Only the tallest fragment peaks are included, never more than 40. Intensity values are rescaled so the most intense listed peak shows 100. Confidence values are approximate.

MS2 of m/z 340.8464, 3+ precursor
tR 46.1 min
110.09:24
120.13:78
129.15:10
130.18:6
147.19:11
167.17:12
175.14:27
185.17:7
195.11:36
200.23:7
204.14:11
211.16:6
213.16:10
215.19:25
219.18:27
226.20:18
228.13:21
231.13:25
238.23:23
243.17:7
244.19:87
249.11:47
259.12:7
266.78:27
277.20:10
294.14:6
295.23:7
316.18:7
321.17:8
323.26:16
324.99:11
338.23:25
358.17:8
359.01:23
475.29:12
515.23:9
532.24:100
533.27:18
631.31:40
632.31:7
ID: LEFVGHYR
Chance of being right: 99%
Modified residues: none | Formula: C48H69N13O12 | Calculated mass: 1019.5189 Da | Error: -1.5 ppm | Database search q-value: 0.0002 | Order taken from the database: L1-E2
What each peak is: y1 +R = 175.14 | y2 +Y = 338.23 | y3 +H = 475.29 | y3++ = 238.23 | y4 +G = 532.24 | y4++ = 266.78 | y5 +V = 631.31 | y5++ = 316.18 | y5+++ = 211.16 | b2 +LE = 243.17 | y2-NH3 = 321.17 | y4-NH3 = 515.23 | a2 = 215.19 | Imm-H = 110.09 | Imm-F = 120.13 | y4 isotope = 533.27 | y5 isotope = 632.31

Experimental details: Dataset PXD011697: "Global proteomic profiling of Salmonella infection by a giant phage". The sample was taken from Salmonella phage SPN3US. Sample details: material: cells; medium: M9CA medium with glucose. Proteolytic enzyme: trypsin. Mass spectrometer used: Orbitrap Fusion Lumos. Expect fragment mass errors of up to 0.5 m/z.